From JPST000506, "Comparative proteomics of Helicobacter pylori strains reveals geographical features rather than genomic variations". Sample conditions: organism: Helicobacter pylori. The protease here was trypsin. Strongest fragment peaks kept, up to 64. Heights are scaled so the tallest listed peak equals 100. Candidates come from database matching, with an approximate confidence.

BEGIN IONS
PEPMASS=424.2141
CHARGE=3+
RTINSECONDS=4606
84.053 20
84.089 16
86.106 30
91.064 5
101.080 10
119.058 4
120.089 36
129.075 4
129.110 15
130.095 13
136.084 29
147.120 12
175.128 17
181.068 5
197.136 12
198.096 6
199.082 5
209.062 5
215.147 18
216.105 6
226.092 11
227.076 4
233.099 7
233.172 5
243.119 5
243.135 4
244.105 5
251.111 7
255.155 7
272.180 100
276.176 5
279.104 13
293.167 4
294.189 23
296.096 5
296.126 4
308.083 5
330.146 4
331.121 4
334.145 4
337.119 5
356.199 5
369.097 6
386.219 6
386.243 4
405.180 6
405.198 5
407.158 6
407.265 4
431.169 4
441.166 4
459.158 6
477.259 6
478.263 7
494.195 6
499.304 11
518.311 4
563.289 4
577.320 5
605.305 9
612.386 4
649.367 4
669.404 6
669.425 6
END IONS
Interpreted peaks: 407.27 = y3 +LFK; 649.37 = y5 +NQ; 407.16 = b3 +YDQ; 494.20 = b4 +S
Proposed peptide: YDQSQNQLFK (90%)
Modified residues: none
Elemental formula: C56H83N15O19
Error: +16.9 ppm
Matched intensity: 3%
Cleavages seen: 4 of 9
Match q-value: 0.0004
Precursor neutral mass: 1269.620 Da
Order not fixed by the main ion series: Y1-Q3, N6-Q7, L8-K10